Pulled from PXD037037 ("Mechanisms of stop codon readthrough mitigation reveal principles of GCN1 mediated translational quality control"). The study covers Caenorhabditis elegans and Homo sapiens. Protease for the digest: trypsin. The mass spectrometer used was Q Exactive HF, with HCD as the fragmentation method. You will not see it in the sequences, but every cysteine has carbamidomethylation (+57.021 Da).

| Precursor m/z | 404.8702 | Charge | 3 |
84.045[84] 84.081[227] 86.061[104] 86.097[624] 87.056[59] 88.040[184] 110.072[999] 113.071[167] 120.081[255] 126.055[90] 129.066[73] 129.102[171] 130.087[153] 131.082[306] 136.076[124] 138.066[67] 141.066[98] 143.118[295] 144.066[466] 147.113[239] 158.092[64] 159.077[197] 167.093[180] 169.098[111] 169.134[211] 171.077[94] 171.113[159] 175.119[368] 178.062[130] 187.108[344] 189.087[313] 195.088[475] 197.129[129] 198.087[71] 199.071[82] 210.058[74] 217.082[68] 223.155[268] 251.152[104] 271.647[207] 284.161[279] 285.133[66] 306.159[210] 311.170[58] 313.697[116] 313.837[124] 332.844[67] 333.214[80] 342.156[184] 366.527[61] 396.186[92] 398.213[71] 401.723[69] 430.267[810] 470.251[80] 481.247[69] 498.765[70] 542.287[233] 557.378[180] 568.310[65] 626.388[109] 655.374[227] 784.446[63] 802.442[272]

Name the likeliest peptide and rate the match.
DTGHFLHVMR
How sure: 99%

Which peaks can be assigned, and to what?
86.097: imm(L/I)
88.040: a1
110.072: imm(H)
120.081: imm(F)
158.092: y1-NH3
175.119: y1
189.087: a2
199.071: b2-H2O
217.082: b2
271.647: y4++
306.159: y2
313.837: y7+++
332.844: y8+++
342.156: internal-GHF
366.527: y9+++
401.723: y6++
470.251: y7++
498.765: y8++
542.287: y4
655.374: y5
802.442: y6